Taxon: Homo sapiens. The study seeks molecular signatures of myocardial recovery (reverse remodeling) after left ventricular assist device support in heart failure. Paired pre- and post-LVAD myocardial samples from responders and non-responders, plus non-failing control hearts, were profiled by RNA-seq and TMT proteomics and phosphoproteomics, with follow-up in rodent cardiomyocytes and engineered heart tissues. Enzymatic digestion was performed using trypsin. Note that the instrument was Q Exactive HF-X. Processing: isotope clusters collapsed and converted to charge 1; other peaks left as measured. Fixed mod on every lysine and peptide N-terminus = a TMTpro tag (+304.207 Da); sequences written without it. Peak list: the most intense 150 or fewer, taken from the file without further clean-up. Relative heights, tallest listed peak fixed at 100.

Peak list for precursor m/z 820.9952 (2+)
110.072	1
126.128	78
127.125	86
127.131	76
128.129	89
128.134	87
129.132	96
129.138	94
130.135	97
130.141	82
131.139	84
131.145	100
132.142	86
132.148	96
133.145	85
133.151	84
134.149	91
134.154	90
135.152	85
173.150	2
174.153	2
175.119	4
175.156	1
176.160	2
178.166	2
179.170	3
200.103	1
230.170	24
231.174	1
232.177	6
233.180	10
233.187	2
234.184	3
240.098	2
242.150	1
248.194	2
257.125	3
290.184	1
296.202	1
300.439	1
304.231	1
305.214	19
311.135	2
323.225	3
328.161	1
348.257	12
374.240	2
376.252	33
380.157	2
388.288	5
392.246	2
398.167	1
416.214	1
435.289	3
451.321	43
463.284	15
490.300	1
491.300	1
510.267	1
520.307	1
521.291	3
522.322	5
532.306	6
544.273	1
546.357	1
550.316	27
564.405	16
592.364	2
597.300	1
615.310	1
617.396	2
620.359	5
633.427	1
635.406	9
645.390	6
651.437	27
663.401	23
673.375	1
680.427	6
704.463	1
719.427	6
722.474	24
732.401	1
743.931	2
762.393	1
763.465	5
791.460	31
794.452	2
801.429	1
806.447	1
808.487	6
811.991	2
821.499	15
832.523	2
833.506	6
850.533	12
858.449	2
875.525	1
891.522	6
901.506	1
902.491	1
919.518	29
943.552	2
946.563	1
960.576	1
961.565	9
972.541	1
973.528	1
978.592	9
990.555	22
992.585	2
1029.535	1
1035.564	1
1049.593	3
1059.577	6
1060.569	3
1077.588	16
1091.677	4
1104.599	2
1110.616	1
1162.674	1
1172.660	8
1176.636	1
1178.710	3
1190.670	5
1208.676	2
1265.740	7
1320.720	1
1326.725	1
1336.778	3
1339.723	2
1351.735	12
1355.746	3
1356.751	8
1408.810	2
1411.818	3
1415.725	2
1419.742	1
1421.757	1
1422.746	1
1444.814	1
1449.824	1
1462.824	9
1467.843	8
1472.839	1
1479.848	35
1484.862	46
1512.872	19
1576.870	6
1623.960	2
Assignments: y1+ +K 451.321 | y2+ +L 564.405 | y3+ +S 651.437 | y4+ +A 722.474 | y5+ +Q 850.533 | y6+ +Q 978.592 | y7+ +L 1091.677 | y8+ +S 1178.710 | y9+ +S 1265.740 | b1+ +A 376.252 | b2+ +S 463.284 | b3+ +S 550.316 | b4+ +L 663.401 | b5+ +Q 791.460 | b6+ +Q 919.518 | b7+ +A 990.555 | b8+ +S 1077.588 | b9+ +L 1190.670 | y3-H2O+ 633.427 | y4-H2O+ 704.463 | y5-H2O+ 832.523 | y5-NH3+ 833.506 | y6-H2O+ 960.576 | y6-NH3+ 961.565 | b3-H2O+ 532.306 | b4-H2O+ 645.390 | b6-H2O+ 901.506 | b6-NH3+ 902.491 | b7-H2O+ 972.541 | b7-NH3+ 973.528 | b8-H2O+ 1059.577 | b9-H2O+ 1172.660 | a1+ 348.257 | a2+ 435.289 | a3+ 522.322 | a4+ 635.406 | a5+ 763.465 | a6+ 891.522 | a8+ 1049.593 | a9+ 1162.674 | parent-H2O++ 811.991 | QA internal 200.103 | LQ internal 242.150 | QQ internal 257.125 | QQA internal 328.161 | SSLQ internal 416.214 | intact tag 305.214 | tag reporter 126.128 | tag reporter 127.125 | tag reporter 127.131 | tag reporter 128.129 | tag reporter 128.134 | tag reporter 129.132 | tag reporter 129.138 | tag reporter 130.135 | tag reporter 130.141 | tag reporter 131.139 | tag reporter 131.145 | tag reporter 132.142 | tag reporter 132.148 | tag reporter 133.145 | tag reporter 133.151 | tag reporter 134.149 | tag reporter 134.154 | tag reporter 135.152
Proposed peptide: ASSLQQASLK - 99%
PTMs: only the fixed ones; Precursor mass error: +0.3 ppm; Explained intensity: 86%; Cleavages seen: 9 of 9; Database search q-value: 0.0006; From protein: Stress-70 protein, mitochondrial (HSPA9, P38646); Measured neutral mass: 1639.976 Da; Peptide ends: one end was not made by the enzyme